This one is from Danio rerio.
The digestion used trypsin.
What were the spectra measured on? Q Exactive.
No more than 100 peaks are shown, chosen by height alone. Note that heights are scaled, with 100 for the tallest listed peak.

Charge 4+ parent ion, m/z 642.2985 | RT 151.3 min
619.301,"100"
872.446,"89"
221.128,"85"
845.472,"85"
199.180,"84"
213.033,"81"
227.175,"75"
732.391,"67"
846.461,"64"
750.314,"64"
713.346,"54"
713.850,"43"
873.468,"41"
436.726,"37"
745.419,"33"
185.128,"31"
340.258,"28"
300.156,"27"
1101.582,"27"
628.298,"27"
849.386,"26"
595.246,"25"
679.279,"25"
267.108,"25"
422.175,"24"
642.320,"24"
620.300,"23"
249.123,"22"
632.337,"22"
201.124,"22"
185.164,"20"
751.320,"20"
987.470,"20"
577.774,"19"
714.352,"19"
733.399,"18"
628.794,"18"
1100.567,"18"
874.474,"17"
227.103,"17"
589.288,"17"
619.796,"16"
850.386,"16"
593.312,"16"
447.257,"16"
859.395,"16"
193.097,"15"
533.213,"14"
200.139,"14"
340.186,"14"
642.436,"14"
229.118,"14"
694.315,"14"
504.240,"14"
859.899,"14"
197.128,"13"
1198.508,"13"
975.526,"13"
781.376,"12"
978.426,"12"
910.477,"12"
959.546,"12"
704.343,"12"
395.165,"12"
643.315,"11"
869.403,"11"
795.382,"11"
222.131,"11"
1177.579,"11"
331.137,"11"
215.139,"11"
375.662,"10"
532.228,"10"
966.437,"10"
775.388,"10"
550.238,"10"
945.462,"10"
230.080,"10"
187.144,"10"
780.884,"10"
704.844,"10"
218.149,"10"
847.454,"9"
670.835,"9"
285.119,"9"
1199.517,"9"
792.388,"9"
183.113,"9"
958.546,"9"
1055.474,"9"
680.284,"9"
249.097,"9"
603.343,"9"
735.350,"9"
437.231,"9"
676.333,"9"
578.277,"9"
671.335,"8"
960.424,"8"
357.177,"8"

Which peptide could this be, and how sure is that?
TFFAHQHLGDTLGYEVAEQHEH, probability 99%

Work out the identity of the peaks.
a2 = 221.128, y6 = 750.314, b13^2+ = 713.346, b13^2+ isotope = 713.850, internal EVA = 300.156, b11^2+ = 628.298, y7 = 849.386, y5 = 679.279, y2-18 = 267.108, y3 = 422.175, b2 = 249.123, y6 isotope = 751.320, b10^2+ = 577.774, b13^2+ 2nd isotope = 714.352, y7 isotope = 850.386, b15^2+ = 859.395, y4-17 = 533.213, b15^2+ isotope = 859.899, y10 = 1198.508, y8 = 978.426, b13-18^2+ = 704.343, internal EQH = 395.165, b7 = 869.403, a2 isotope = 222.131, y5-18^2+ = 331.137, y6^2+ = 375.662, y4-18 = 532.228, y4 = 550.238, b13-18^2+ isotope = 704.844, y2 = 285.119, y10 isotope = 1199.517, y5 isotope = 680.284, b10^2+ isotope = 578.277, y8-18 = 960.424

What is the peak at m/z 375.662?
m/z 375.662 is y6^2+: the last 6 residues (AEQHEH), charge 2+.

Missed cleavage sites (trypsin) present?
There are none.

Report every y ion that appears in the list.
y2, y3, y4, y5, y6, y7, y8 and y10.

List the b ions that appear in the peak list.
b2, b7, b10, b11, b13 and b15.